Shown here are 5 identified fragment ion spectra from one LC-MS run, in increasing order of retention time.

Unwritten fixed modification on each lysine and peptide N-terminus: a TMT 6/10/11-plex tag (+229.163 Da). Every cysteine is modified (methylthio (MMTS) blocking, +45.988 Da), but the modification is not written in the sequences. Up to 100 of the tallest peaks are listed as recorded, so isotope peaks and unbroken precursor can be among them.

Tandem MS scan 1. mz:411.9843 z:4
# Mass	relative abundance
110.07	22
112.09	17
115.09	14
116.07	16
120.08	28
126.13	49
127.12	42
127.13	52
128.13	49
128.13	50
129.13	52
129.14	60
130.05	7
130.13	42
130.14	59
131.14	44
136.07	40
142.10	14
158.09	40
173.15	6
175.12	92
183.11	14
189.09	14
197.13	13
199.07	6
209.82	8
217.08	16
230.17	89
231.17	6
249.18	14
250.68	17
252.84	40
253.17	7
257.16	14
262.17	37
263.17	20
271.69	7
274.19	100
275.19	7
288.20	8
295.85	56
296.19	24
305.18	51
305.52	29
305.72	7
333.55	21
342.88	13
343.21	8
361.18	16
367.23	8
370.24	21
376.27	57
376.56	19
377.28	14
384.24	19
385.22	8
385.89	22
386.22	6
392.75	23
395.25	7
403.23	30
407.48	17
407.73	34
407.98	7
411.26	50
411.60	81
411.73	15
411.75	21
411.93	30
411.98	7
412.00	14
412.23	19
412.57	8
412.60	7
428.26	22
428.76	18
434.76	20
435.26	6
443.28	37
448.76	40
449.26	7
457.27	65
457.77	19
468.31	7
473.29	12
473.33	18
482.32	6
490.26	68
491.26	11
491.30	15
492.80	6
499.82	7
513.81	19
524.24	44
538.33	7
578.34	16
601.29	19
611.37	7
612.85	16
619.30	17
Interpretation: RRIEELESEVR
Est. probability: 99%
Alternative assignments: -
Labelled peaks:
112.09	Imm-R-NH3
126.13	reporter
127.12	reporter
127.13	reporter
128.13	reporter
128.13	reporter
129.13	reporter
129.14	reporter
130.13	reporter
130.14	reporter
131.14	reporter
158.09	y1-NH3
175.12	y1
189.09	internal ES-CO
199.07	internal ES-H2O
217.08	internal ES
230.17	whole tag
231.17	whole tag isotope
257.16	y2-NH3
262.17	b4+++
271.69	b2++
274.19	y2
275.19	y2 isotope
305.18	b5+++
305.52	b5+++ isotope
342.88	b6+++
343.21	b6+++ isotope
384.24	b4-NH3++
385.22	y3-H2O
385.89	b7+++
386.22	b7+++ isotope
392.75	b4++
403.23	y3
407.48	parent-H2O++++
407.73	parent-NH3++++
407.98	parent-NH3++++ isotope
411.98	parent++++
448.76	b5-NH3++
449.26	b5-NH3++ isotope
457.27	b5++
457.77	b5++ isotope
490.26	y4
491.26	y4 isotope
513.81	b6++
578.34	b7++
601.29	y5-H2O
612.85	b8-H2O++
619.30	y5

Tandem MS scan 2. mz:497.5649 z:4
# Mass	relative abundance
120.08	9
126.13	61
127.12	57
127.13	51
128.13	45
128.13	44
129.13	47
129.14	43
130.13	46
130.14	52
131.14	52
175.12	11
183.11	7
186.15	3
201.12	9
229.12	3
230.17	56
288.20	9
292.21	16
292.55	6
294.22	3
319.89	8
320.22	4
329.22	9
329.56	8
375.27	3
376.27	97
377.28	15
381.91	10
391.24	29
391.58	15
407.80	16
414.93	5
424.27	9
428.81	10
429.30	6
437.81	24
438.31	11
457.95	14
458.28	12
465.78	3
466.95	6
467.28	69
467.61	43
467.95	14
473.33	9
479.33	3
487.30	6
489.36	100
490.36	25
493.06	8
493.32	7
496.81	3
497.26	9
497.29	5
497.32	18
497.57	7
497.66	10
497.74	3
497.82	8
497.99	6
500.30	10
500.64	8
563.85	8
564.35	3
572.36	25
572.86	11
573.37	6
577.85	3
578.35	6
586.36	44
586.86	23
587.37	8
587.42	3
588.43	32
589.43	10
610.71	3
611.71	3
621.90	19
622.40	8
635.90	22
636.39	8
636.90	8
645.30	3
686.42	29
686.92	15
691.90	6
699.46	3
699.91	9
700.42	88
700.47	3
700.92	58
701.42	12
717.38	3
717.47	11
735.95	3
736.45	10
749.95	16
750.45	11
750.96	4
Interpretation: KIREGEVEVLK
Est. probability: 99%
Alternative assignments: -
Labelled peaks:
126.13	reporter
127.12	reporter
127.13	reporter
128.13	reporter
128.13	reporter
129.13	reporter
129.14	reporter
130.13	reporter
130.14	reporter
131.14	reporter
201.12	internal EV-CO
229.12	internal EV
230.17	whole tag
294.22	b1++
329.22	b4+++
329.56	b4+++ isotope
376.27	y1
377.28	y1 isotope
391.24	b6+++
391.58	b6+++ isotope
424.27	b7+++
428.81	b3++
467.28	b8+++
467.61	b8+++ isotope
467.95	b8+++ 2nd isotope
489.36	y2
490.36	y2 isotope
493.06	parent-H2O++++
493.32	b4++
497.57	parent++++
497.82	parent++++ isotope
500.30	b9+++
500.64	b9+++ isotope
577.85	b6-NH3++
586.36	b6++
586.86	b6++ isotope
587.37	b6++ 2nd isotope
587.42	b1
588.43	y3
589.43	y3 isotope
635.90	b7++
636.39	b7++ isotope
636.90	b7++ 2nd isotope
691.90	b8-NH3++
699.46	y4-H2O
700.42	b8++
700.92	b8++ isotope
701.42	b8++ 2nd isotope
717.47	y4
749.95	b9++
750.45	b9++ isotope
750.96	b9++ 2nd isotope

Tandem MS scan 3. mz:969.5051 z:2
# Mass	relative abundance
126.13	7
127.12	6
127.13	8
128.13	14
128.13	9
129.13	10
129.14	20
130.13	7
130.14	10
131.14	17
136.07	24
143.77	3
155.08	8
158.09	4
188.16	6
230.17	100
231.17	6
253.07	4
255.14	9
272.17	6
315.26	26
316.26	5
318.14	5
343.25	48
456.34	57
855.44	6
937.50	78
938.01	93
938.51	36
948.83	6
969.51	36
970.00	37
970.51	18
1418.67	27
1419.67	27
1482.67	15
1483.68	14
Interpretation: LLPGYYM[+15.9949]NLNQNPR
Est. probability: 90%
Alternative assignments: -
Labelled peaks:
126.13	reporter
127.12	reporter
127.13	reporter
128.13	reporter
128.13	reporter
129.13	reporter
129.14	reporter
130.13	reporter
130.14	reporter
131.14	reporter
136.07	Imm-Y
155.08	internal PG
158.09	y1-NH3
230.17	whole tag
231.17	whole tag isotope
255.14	y2-NH3
272.17	y2
315.26	a1
316.26	a1 isotope
318.14	internal PGY
343.25	b1
456.34	b2
855.44	y7
937.50	parent-CH4SO++
938.01	parent-CH4SO++ isotope
938.51	parent-CH4SO++ 2nd isotope
969.51	parent++
970.00	parent++ isotope
970.51	parent++ 2nd isotope
1418.67	y12-CH4SO
1419.67	y12-CH4SO isotope
1482.67	y12
1483.68	y12 isotope

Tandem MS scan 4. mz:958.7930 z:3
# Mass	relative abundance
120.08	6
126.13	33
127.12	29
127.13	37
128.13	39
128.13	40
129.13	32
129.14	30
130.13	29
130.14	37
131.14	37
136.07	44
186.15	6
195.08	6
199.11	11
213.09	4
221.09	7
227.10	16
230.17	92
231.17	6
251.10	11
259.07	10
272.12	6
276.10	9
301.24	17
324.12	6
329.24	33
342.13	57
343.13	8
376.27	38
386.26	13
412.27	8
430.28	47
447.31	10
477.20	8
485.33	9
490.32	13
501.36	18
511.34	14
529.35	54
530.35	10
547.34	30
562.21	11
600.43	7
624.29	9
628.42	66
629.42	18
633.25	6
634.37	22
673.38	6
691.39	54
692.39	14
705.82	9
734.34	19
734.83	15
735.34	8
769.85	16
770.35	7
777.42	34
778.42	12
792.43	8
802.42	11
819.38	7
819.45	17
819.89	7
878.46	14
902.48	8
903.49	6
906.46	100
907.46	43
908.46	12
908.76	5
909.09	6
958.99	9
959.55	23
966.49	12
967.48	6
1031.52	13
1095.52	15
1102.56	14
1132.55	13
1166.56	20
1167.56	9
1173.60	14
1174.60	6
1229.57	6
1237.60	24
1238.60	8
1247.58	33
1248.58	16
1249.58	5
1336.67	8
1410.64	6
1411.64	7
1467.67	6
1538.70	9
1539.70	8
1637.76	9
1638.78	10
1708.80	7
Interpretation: VTVVCEPEDYGAVAAEM[+15.9949]QGSGNK
Est. probability: 99%
Alternative assignments: -
Labelled peaks:
126.13	reporter
127.12	reporter
127.13	reporter
128.13	reporter
128.13	reporter
129.13	reporter
129.14	reporter
130.13	reporter
130.14	reporter
131.14	reporter
136.07	Imm-Y
199.11	internal EP-CO
221.09	internal YG
227.10	internal EP
230.17	whole tag
231.17	whole tag isotope
272.12	internal AAE
276.10	internal M[+15.9949]Q
301.24	a1
324.12	internal PED-H2O
329.24	b1
342.13	internal PED
343.13	internal PED isotope
376.27	y1
412.27	b2-H2O
430.28	b2
490.32	y2
501.36	a3
511.34	b3-H2O
529.35	b3
530.35	b3 isotope
547.34	y3
562.21	internal PEDYG
600.43	a4
628.42	b4
629.42	b4 isotope
633.25	internal PEDYGA
634.37	y4
673.38	y5-H2O
691.39	y5
692.39	y5 isotope
777.42	b5
778.42	b5 isotope
802.42	y6-NH3
819.45	y6
878.46	a6
902.48	y7-CH4SO
903.49	y7-CH4SO isotope
906.46	b6
907.46	b6 isotope
908.46	b6 2nd isotope
966.49	y7
1031.52	y8-CH4SO
1095.52	y8
1102.56	y9-CH4SO
1132.55	b8
1166.56	y9
1167.56	y9 isotope
1173.60	y10-CH4SO
1174.60	y10-CH4SO isotope
1229.57	b9-H2O
1237.60	y10
1238.60	y10 isotope
1247.58	b9
1248.58	b9 isotope
1249.58	b9 2nd isotope
1336.67	y11
1410.64	b10
1411.64	b10 isotope
1467.67	b11
1538.70	b12
1539.70	b12 isotope
1637.76	b13
1638.78	b13 isotope
1708.80	b14

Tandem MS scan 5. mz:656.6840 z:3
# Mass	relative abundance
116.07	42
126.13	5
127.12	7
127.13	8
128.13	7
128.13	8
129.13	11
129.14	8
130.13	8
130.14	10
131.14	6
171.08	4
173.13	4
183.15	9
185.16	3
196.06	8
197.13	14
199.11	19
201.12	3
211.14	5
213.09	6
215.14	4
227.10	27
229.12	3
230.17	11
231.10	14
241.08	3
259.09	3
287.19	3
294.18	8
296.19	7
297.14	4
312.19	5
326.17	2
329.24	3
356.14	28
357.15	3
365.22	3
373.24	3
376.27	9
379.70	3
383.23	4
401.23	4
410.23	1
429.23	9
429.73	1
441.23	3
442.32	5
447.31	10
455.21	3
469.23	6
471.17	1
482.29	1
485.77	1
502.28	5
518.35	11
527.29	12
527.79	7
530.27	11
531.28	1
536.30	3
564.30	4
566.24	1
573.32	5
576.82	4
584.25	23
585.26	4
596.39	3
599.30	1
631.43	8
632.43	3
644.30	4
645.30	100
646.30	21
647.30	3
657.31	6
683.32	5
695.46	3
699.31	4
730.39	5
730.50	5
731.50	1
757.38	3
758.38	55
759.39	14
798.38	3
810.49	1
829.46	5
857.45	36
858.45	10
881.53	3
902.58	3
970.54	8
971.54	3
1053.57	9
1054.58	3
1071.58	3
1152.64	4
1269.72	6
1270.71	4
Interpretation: GNEDIVITVVPEEIDP
Est. probability: 99%
Alternative assignments: -
Labelled peaks:
116.07	y1
126.13	reporter
127.12	reporter
127.13	reporter
128.13	reporter
128.13	reporter
129.13	reporter
129.14	reporter
130.13	reporter
130.14	reporter
131.14	reporter
173.13	internal TV-CO
197.13	internal VP
199.11	internal PE-CO
201.12	internal TV
213.09	y2-H2O
215.14	internal IT
227.10	internal PE
229.12	internal DI
230.17	whole tag
231.10	y2
241.08	internal EE-H2O
259.09	internal EE
287.19	b1
296.19	internal VVP
326.17	y3-H2O
356.14	internal PEE
357.15	internal PEE isotope
373.24	a2
401.23	b2
455.21	y4-H2O
469.23	internal PEEI
502.28	a3
530.27	b3
531.28	b3 isotope
584.25	y5-H2O
585.26	y5-H2O isotope
645.30	b4
646.30	b4 isotope
647.30	b4 2nd isotope
699.31	y6
730.39	a5
758.38	b5
759.39	b5 isotope
798.38	y7
829.46	a6
857.45	b6
858.45	b6 isotope
970.54	b7
971.54	b7 isotope
1053.57	b8-H2O
1054.58	b8-H2O isotope
1071.58	b8
1152.64	b9-H2O
1269.72	b10
1270.71	b10 isotope
Probable co-eluting peptide: VLPGVDALSNV, 2+, precursor 656.88. Ions: b2 442.32, b4 596.39, b5 695.46, b6 810.49, b7 881.53

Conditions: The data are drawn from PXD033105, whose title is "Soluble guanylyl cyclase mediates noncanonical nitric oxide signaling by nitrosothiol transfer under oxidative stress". Species listed for the study: Mus musculus and Rattus norvegicus. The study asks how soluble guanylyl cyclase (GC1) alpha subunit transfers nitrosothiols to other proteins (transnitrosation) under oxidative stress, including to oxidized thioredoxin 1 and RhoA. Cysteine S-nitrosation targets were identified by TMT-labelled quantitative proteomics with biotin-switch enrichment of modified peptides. Peptides were generated by digestion with trypsin. What were the spectra measured on? Q Exactive HF.